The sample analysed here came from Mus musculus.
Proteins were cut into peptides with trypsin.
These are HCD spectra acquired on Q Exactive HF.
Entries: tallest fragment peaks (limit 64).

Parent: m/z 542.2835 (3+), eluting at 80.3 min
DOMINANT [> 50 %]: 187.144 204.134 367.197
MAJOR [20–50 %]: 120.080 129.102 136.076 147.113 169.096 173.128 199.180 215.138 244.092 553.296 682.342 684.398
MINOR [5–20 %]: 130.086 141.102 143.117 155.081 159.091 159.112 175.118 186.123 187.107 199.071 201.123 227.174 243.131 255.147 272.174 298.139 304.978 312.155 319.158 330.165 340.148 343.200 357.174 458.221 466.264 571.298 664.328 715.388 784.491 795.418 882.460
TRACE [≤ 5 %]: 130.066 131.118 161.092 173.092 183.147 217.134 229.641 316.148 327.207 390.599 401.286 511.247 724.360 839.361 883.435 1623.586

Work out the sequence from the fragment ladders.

Precursor m/z = 542.2835, charge = 3+, neutral mass = 1623.829 Da.

y ladder, read from the C-terminal end, beginning with water plus a proton (19.018):
y1 147.113: +128.095 = K
y2 204.134: +57.021 = G
y3 367.197: +163.063 = Y
y4 466.264: +99.067 = V
y5 553.296: +87.032 = S
y6 682.342: +129.046 = E
y7 795.418: +113.076 = L/I
y8 882.460: +87.042 = S
From the last y ion up to MH+: 742.38 = a gap, not read here

Stepping through the b ions from the N-terminus, beginning from a proton (1.007):
b2 215.138: +214.131 = a gap that fits L/I + T (order open)
b3 343.200: +128.062 = Q
b4 458.221: +115.021 = D
b5 571.298: +113.077 = L/I

From b 571.298, y 882.460 and the neutral mass: 172.09 = a gap that fits A + T (order open)

These steps get as far as [gap 214.131]QDL[gap 172.09]SLESVYGK, leaving the gaps open. Any L could be I.

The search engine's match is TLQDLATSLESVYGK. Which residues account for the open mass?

- TL: calculated 214.132, observed 214.131
- AT: calculated 172.085, observed 172.09
Whole peptide: calculated 1623.836 Da, measured 1623.829.

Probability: 99%
Interpreted peaks:
- a(2), 187.144
- y(2), 204.134
- y(3), 367.197
- y(1)-H2O, 129.102
- imm. Y, 136.076
- y(5), 553.296
- y(6), 682.342
- y(1), 147.113
- b(2), 215.138
- SL-CO internal, 173.128
- QD internal, 244.092
- LQD internal, 357.174
- y(1)-NH3, 130.086
- SL internal, 201.123
- b(4), 458.221
- y(2)-H2O, 186.123
- ESV-H2O internal, 298.139
- y(4), 466.264
- b(3), 343.200
- SLE-H2O internal, 312.155
- y(7), 795.418
- y(6)-H2O, 664.328
- b(5), 571.298
- y(2)-NH3, 187.107
- AT-H2O internal, 155.081
- y(8), 882.460
- LE internal, 243.131
- SLE internal, 330.165
- AT internal, 173.092
- ESV internal, 316.148